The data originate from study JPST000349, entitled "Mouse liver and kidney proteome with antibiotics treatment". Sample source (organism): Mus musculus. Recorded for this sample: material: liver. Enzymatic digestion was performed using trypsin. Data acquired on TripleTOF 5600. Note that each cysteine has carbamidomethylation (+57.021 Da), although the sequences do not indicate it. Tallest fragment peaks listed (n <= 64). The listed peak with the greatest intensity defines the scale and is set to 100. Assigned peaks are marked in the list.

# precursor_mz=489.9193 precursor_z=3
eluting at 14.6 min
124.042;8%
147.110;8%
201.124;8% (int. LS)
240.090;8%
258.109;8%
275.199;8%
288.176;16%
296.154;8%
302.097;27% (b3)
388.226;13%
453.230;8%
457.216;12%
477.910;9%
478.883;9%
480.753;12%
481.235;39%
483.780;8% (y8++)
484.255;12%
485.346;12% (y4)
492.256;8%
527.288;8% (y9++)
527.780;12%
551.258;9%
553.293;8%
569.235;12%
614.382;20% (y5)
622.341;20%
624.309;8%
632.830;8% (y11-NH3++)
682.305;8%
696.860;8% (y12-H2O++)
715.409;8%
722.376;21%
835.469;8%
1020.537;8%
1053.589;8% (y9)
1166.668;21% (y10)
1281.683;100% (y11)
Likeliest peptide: GEDLSSQHEPLKK
Confidence in the match: 0.99
Molecular formula: C62H102N18O23; Calculated mass: 1466.7365 Da; Intensity explained: 43%; Bond coverage: 6 of 12; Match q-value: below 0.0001; Source protein: Solute carrier organic anion transporter family member 2B1 (Slco2b1, Q8BXB6); Protein positions: 317-329; Organism: Mus musculus; Measured neutral mass: 1466.736 Da